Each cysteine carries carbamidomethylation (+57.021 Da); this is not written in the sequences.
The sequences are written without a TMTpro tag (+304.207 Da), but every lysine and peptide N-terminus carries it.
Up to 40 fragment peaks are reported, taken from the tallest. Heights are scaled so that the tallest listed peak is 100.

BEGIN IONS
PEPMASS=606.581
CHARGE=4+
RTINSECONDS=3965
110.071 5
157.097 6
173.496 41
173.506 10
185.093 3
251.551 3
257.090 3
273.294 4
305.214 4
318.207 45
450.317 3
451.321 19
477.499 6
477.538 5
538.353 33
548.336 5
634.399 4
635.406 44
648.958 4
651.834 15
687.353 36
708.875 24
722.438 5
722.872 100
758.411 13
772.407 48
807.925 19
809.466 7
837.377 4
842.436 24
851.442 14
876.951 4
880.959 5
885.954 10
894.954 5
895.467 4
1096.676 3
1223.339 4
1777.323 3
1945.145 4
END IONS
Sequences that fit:
* GEATAERPGEAAVASSPSK, confident, 99%
Monoisotopic mass: 2422.2949 Da; Explained intensity: 73%; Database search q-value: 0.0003; Protein: Myristoylated alanine-rich C-kinase substrate (Marcks, P26645); Position in protein: 12-30; Organism: Mus musculus; Neutral mass: 2422.295 Da; Residues whose order the peaks leave open: G1-E10
Marked peaks: [(451.321, "y1"), (538.353, "y2"), (635.406, "y3"), (318.207, "y3 2+"), (722.438, "y4"), (809.466, "y5"), (651.834, "b10 2+"), (687.353, "b11 2+"), (722.872, "b12 2+"), (772.407, "b13 2+"), (807.925, "b14 2+"), (851.442, "b15 2+"), (894.954, "b16 2+"), (842.436, "b15-H2O 2+"), (885.954, "b16-H2O 2+"), (157.097, "int SP-CO"), (185.093, "int SP"), (305.214, "intact tag")]

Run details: In terms of species, the sample is from Mus musculus. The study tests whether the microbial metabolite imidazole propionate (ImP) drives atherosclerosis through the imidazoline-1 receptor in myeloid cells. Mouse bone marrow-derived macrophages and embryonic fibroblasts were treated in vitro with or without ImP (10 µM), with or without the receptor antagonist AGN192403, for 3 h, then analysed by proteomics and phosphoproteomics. Cells lysed in 2% SDS/TCEP buffer with protease and phosphatase inhibitors, boiled, clarified; protein digested and analysed by LC-MS/MS on an Orbitrap Fusion, likely isobaric-labelled multiplexes with peptide fractions. The proteins had been digested by trypsin. The peptide ions were fragmented by HCD; the mass spectrometer was Orbitrap Fusion.